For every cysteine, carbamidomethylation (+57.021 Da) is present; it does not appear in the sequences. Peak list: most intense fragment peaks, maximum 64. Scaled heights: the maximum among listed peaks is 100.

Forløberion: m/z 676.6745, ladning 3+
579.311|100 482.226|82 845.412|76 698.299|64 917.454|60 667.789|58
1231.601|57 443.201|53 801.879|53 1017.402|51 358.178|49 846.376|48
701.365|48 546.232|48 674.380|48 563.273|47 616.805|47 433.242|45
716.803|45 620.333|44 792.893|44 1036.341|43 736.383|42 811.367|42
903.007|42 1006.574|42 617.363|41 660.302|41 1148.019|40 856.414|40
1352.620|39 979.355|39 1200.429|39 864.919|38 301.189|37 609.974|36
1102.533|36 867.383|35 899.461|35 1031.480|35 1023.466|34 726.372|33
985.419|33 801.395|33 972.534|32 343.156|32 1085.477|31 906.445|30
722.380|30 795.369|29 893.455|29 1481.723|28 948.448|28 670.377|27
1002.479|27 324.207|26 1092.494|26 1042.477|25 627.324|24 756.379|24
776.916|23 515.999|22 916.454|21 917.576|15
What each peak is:
579.311,y5
609.974,y15(3+)
670.377,b6
736.383,y12(2+)
845.412,y7
856.414,y14-NH3(2+)
864.919,y14(2+)
916.454,y8
1102.533,y9
Call: SIVQELQQWAHEFADVK, 90%
Mods: none
Mass error: -4.7 ppm
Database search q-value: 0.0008
Source protein: E3 ubiquitin-protein ligase RNF213 (Rnf213, E9Q555)
Observed mass: 2027.002 Da
Order not shown by the fragments: S1-I2, Q4-E5, H11-E12, F13-K17

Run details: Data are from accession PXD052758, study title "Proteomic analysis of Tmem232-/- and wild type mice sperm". The biological source of the sample is Mus musculus. The peptides come from proteins digested with trypsin. Instrument of acquisition: timsTOF Pro. Where isotope peaks gave a fragment's charge, it was converted to its singly charged m/z.